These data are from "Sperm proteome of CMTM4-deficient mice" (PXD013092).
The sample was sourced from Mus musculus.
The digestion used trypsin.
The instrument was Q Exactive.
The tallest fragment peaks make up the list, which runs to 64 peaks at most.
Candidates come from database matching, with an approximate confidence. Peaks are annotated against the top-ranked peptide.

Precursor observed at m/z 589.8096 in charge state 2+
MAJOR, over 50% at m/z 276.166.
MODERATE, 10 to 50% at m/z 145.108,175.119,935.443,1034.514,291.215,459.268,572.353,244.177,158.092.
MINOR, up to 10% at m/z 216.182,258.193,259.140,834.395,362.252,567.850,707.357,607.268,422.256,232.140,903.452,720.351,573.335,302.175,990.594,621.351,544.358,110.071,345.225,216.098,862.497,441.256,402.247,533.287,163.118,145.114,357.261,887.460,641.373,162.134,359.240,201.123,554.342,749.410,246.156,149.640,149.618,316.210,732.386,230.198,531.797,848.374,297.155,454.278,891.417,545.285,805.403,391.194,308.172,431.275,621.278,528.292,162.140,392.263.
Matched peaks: {"y1": 175.119, "y2": 276.166, "y3": 391.194, "y5": 607.268, "y6": 720.351, "y7": 834.395, "y8": 935.443, "b1": 244.177, "b2": 345.225, "b3": 459.268, "b4": 572.353, "b7": 903.452, "y1-NH3": 158.092, "y2-NH3": 259.140, "b3-H2O": 441.256, "b4-H2O": 554.342, "b5-H2O": 641.373, "a1": 216.182, "a3": 431.275, "a4": 544.358, "int. LS": 201.123, "int. TN": 216.098, "intact tag": 145.108}
Best candidate: [+144.1021]-VTNLSEDTR 0.99
Formula: C45[13C]3H83N14[15N]O19
Intensity explained: 61%
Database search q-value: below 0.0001
Source protein: Eukaryotic translation initiation factor 3 subunit G (Eif3g, Q9Z1D1)
Species: Mus musculus
Neutral mass: 1177.605 Da